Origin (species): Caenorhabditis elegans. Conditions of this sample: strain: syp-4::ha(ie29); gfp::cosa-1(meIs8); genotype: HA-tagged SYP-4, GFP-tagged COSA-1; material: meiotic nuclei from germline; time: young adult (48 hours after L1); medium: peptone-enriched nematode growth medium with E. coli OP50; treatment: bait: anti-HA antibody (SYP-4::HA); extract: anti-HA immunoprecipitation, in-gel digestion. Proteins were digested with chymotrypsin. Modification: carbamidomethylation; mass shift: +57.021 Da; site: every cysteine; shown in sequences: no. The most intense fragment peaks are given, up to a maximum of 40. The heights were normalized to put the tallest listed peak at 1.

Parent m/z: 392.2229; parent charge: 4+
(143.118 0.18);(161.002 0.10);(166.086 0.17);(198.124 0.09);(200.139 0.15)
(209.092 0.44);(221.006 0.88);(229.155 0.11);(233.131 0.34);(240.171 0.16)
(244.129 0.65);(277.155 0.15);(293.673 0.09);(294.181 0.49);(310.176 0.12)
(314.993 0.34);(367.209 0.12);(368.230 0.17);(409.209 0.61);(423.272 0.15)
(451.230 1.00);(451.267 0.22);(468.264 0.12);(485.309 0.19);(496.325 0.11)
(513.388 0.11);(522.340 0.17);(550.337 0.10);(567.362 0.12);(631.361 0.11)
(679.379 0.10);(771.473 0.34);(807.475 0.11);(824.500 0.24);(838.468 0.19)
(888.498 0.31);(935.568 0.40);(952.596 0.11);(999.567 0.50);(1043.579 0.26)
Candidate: KKQM(+15.99)VKDGLLDKF [high]
Mods: oxidation on M4 | Calculated monoisotopic mass: 1564.8647 Da | Precursor mass error: -1.4 ppm | Explained intensity: 20% | Protein: Putative H/ACA ribonucleoprotein complex subunit 4 (dkc-1, O17919) | Precursor neutral mass: 1564.862 Da | Termini: one end was not made by the enzyme | Order taken from the database: K1-V5, K6-L10
Labelled peaks:
166.086,y(1)
240.171,b(2)-NH3
277.155,y(2)-NH3
294.181,y(2)
368.230,b(3)-NH3
409.209,y(3)
468.264,y(8) 2+
567.362,b(5)-CH4SO
631.361,b(5)